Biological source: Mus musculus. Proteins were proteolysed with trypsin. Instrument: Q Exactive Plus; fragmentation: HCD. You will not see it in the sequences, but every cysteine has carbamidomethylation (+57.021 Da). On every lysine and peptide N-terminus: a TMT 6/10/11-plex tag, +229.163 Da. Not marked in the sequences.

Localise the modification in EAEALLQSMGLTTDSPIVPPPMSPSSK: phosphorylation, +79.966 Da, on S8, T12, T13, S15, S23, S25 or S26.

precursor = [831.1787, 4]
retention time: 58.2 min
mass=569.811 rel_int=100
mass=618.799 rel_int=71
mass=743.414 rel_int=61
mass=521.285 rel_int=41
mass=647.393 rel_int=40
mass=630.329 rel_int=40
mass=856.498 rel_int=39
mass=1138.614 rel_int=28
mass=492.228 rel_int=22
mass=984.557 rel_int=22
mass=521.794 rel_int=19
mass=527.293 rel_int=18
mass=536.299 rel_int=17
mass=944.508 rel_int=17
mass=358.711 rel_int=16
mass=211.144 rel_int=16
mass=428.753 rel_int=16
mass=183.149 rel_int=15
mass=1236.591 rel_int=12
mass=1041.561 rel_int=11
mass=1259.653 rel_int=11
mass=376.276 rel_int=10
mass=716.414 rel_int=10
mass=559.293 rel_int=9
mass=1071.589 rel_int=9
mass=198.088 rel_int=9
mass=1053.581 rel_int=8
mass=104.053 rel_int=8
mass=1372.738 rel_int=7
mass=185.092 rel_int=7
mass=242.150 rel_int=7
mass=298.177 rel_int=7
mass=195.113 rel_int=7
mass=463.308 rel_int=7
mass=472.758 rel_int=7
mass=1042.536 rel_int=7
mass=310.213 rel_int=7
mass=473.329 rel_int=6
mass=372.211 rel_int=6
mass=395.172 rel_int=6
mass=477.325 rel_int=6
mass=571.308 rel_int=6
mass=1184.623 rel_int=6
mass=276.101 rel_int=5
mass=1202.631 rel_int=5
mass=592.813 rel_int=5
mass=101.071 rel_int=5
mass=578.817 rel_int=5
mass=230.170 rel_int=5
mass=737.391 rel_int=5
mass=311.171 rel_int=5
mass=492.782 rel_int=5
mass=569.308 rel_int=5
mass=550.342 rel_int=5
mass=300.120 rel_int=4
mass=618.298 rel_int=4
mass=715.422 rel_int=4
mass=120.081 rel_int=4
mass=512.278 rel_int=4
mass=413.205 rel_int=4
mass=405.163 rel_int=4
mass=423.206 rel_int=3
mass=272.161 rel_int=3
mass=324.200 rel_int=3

The residue carrying it is S23: EAEALLQSMGLTTDSPIVPPPMS[Phospho]PSSK. The signal assigned to y4++ at 324.200, y3 at 550.342 and y4 at 647.393 is compatible with S23 and not with S25. Placement on S23 fits y2 at 463.308, y3 at 550.342 and y4 at 647.393; placement on S26 does not. Judged by y9++ at 618.799 and y9 at 1236.591, the fit is to S23 and not to S15.

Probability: 0.99
Peak identities: 376.28: y1, 463.31: y2, 550.34: y3, 647.39: y4, 324.20: y4++, 1236.59: y9, 618.80: y9++, 559.29: b3, 630.33: b4, 743.41: b5, 856.50: b6, 984.56: b7, 1071.59: b8, 1202.63: b9, 1259.65: b10, 1372.74: b11, 716.41: y5-H3PO4, 358.71: y5-H3PO4++, 944.51: y7-H3PO4, 472.76: y7-H3PO4++, 1041.56: y8-H3PO4, 521.29: y8-H3PO4++, 1138.61: y9-H3PO4, 569.81: y9-H3PO4++, 1053.58: b8-H2O, 1184.62: b9-H2O, 715.42: a5, 183.15: int PI-CO, 185.09: int SP, 195.11: int PP, 211.14: int PI, 242.15: int LQ, 272.16: int GLT, 276.10: int SMG, 298.18: int SPI, 300.12: int DSP, 310.21: int PIV, 405.16: int TTDS, 413.21: int DSPI, 423.21: int PPPM, 101.07: imm(Q), 104.05: imm(M), 230.17: intact tag